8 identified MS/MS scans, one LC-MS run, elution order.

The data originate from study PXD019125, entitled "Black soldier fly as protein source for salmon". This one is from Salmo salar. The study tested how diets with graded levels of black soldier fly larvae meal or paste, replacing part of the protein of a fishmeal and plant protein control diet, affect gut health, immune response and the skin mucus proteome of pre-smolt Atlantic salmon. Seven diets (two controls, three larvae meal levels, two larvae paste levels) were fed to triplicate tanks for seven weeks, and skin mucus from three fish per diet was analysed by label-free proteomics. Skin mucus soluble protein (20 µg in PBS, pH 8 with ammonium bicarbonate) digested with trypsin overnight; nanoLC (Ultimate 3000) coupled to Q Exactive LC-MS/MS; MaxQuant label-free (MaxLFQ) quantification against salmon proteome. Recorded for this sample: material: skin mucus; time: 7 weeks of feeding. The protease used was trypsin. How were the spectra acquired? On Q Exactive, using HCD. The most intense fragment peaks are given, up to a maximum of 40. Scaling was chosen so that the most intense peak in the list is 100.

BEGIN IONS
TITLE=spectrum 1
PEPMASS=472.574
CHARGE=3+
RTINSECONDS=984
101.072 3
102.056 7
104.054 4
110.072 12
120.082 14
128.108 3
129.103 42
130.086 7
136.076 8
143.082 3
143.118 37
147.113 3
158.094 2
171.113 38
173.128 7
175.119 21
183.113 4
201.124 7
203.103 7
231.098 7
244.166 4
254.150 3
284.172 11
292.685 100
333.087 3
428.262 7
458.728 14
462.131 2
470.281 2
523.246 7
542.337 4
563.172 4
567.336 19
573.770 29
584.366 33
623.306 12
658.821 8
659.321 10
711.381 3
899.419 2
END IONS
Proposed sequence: VAVTEGC(+57.02)DPGRVR
Conf.: 99%
Other contenders: nothing close
Backbone bonds with an ion: 7 of 12
Neutral mass: 1414.700 Da
Order not fixed by the main ion series: G6-D8, P9-V12
What each peak is: 175.119 y(1), 584.366 y(5), 292.685 y(5)++, 458.728 y(8)++, 523.246 y(9)++, 573.770 y(10)++, 623.306 y(11)++, 658.821 y(12)++, 171.113 b(2), 158.094 y(1)-NH3, 470.281 y(4)-NH3, 567.336 y(5)-NH3, 284.172 y(5)-NH3++, 899.419 y(8)-NH3, 143.118 a(2), 173.128 int. VT-CO, 183.113 int. VT-H2O, 201.124 int. VT, 203.103 int. TE-CO, 231.098 int. TE, 333.087 int. GC(+57.02)D, 462.131 int. EGC(+57.02)D, 102.056 imm(E), 659.321 y(12)++ M+1

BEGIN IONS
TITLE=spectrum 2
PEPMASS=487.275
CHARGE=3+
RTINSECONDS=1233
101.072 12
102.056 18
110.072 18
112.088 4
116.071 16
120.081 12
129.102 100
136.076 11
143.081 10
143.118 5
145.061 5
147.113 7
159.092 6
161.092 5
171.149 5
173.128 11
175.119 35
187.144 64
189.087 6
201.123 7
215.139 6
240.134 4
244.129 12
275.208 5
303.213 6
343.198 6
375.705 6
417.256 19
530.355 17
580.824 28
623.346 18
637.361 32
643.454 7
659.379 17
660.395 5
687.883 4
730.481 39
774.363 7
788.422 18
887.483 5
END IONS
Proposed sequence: TLKETVEELNKR
Conf.: 99%
Other contenders: nothing close
Backbone bonds with an ion: 7 of 11
Neutral mass: 1458.803 Da
Order not fixed by the main ion series: T1-L2, K3-T5, E8-L9
What each peak is: 175.119 y(1), 303.213 y(2), 417.256 y(3), 659.379 y(5), 788.422 y(6), 887.483 y(7), 623.346 y(10)++, 215.139 b(2), 187.144 a(2), 102.056 imm(E), 112.088 imm(R-NH3)

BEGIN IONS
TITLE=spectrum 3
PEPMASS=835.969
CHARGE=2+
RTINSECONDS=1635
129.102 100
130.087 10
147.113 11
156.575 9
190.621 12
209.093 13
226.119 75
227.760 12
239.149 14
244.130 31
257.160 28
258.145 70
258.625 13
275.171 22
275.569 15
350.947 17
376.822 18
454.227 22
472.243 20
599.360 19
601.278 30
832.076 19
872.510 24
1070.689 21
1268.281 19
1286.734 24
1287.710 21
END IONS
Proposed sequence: (+42.01)-VDKSEVVQKELVQK
Conf.: 90%
Other contenders: nothing close
Backbone bonds with an ion: 6 of 13
Neutral mass: 1669.923 Da
Order not fixed by the main ion series: V1-K3, Q8-V12
What each peak is: 147.113 y(1), 275.171 y(2), 872.510 y(7), 1286.734 y(11), 472.243 b(4), 601.278 b(5), 129.102 y(1)-H2O, 130.087 y(1)-NH3, 257.160 y(2)-H2O, 258.145 y(2)-NH3, 454.227 b(4)-H2O

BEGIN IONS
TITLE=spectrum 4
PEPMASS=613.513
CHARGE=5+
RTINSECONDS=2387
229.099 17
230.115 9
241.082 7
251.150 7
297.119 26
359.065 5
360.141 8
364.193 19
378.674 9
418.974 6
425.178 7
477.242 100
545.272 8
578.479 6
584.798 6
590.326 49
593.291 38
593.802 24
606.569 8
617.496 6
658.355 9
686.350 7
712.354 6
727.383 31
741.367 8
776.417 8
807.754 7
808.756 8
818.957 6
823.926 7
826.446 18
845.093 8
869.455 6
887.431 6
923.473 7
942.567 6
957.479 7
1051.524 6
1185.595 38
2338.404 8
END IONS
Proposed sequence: VTQGQEPPHLMSLFQGKPMMVHIGGTSR
Conf.: 90%
Other contenders: nothing close
Backbone bonds with an ion: 8 of 27
Neutral mass: 3062.529 Da
Order not fixed by the main ion series: V1-E6, P7-M11, S12-K17, P18-M19, G24-R28
What each peak is: 477.242 y(5), 590.326 y(6), 727.383 y(7), 364.193 y(7)++, 826.446 y(8), 957.479 y(9), 1185.595 y(11), 593.291 y(11)++, 923.473 y(17)++, 807.754 y(22)+++, 230.115 y(5)-H2O++, 741.367 y(14)-NH3++, 229.099 int. PM, 251.150 int. HL, 360.141 int. PMM

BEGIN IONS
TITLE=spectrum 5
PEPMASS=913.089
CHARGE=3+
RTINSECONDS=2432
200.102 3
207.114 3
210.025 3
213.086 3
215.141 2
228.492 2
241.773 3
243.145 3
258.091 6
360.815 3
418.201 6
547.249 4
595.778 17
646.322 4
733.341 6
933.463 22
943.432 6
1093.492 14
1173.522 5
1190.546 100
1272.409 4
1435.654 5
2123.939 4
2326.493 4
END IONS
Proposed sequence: NKASC(+57.02)PDVAQSFEIPC(+57.02)SLSVENER
Conf.: 90%
Other contenders: nothing close
Backbone bonds with an ion: 9 of 23
Neutral mass: 2736.245 Da
Order not fixed by the main ion series: N1-K2, A3-A9, Q10-I14, S17-L18, N22-R24
What each peak is: 418.201 y(3), 547.249 y(4), 646.322 y(5), 733.341 y(6), 933.463 y(8), 1093.492 y(9), 1190.546 y(10), 595.778 y(10)++, 243.145 b(2), 943.432 b(9), 1173.522 y(10)-NH3, 200.102 int. AQ, 213.086 int. PD, 258.091 int. C(+57.02)P

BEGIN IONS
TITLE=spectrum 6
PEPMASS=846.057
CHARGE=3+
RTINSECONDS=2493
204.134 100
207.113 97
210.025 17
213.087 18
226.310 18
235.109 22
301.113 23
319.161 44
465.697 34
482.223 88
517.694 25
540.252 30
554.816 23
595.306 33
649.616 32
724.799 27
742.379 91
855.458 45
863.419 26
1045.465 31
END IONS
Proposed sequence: FSPDGNRFC(+57.02)TAGADGQIFLYDGK
Conf.: 90%
Other contenders: nothing close
Backbone bonds with an ion: 7 of 22
Neutral mass: 2535.149 Da
Order not fixed by the main ion series: F1-S2, P3-Q16, G22-K23
What each peak is: 204.134 y(2), 319.161 y(3), 482.223 y(4), 595.306 y(5), 742.379 y(6), 855.458 y(7), 235.109 b(2), 207.113 a(2), 213.087 int. PD, 301.113 int. DGQ, 540.252 int. PDGNR

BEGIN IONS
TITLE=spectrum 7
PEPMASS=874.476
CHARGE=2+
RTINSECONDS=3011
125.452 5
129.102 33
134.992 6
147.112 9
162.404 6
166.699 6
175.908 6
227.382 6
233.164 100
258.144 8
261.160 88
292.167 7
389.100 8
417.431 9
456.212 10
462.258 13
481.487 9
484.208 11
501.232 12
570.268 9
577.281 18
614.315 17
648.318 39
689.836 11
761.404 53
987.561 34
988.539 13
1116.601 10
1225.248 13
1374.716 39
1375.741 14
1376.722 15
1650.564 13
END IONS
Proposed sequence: LFLGSNEIILADESVK
Conf.: 99%
Other contenders: nothing close
Backbone bonds with an ion: 8 of 15
Neutral mass: 1746.937 Da
Order not fixed by the main ion series: L1-F2, G4-N6, E7-I9, E13-V15
What each peak is: 147.112 y(1), 462.258 y(4), 577.281 y(5), 648.318 y(6), 761.404 y(7), 1116.601 y(10), 1374.716 y(13), 261.160 b(2), 987.561 b(9), 129.102 y(1)-H2O, 233.164 a(2), 258.144 int. LGS

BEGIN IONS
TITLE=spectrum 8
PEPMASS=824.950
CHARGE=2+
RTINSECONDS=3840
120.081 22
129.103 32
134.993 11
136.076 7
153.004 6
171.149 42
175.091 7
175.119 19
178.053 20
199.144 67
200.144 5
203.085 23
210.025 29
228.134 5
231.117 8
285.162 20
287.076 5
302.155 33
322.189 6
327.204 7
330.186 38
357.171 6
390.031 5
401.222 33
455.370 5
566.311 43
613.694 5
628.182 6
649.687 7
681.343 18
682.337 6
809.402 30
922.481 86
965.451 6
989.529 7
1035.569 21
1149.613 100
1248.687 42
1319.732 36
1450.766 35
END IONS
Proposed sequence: VVMAVNILQDMLFR
Conf.: 99%
Other contenders: nothing close
Backbone bonds with an ion: 11 of 13
Neutral mass: 1647.885 Da
Order not fixed by the main ion series: M11-L12
What each peak is: 175.119 y(1), 322.189 y(2), 566.311 y(4), 681.343 y(5), 809.402 y(6), 922.481 y(7), 1035.569 y(8), 1149.613 y(9), 1248.687 y(10), 1319.732 y(11), 1450.766 y(12), 199.144 b(2), 330.186 b(3), 401.222 b(4), 171.149 a(2), 175.091 int. MA-CO, 203.085 int. MA, 228.134 int. NI, 231.117 int. VM, 302.155 int. VMA, 327.204 int. VNI, 120.081 imm(F)